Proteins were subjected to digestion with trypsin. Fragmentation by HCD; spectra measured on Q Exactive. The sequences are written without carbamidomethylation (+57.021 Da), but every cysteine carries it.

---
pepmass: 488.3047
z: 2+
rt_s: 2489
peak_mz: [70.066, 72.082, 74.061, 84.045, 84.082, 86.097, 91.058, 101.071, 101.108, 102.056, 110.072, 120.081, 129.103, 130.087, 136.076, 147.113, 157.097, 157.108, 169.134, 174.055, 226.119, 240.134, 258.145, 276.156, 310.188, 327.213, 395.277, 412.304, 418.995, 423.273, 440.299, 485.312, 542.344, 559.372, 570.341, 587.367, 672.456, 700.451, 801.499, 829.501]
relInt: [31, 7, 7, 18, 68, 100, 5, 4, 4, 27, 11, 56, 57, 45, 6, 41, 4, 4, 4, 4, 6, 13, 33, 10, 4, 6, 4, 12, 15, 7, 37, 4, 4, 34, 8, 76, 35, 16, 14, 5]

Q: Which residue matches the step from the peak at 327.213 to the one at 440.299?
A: Here the gap is 113.086, a match for leucine or isoleucine (L/I) with its residue mass of 113.084.

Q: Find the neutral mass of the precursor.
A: The expression (m/z − 1.00728) × 2 evaluates to 974.595 Da.

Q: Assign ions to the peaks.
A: 147.113 y1 +K, 276.156 y2 +E, 327.213 b3 +RVA, 440.299 b4 +I, 587.367 b5 +F, 700.451 b6 +I, 829.501 b7 +E, 129.103 y1-H2O, 130.087 y1-NH3, 258.145 y2-H2O, 310.188 b3-NH3, 423.273 b4-NH3, 570.341 b5-NH3, 412.304 a4, 559.372 a5, 672.456 a6, 801.499 a7, 72.082 imm. V, 84.045 imm. E-H2O, 84.082 imm. K-NH3, 86.097 imm. L/I, 101.108 imm. K, 102.056 imm. E, 120.081 imm. F

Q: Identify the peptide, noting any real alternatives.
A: RVAIFIEK (prob. 0.99)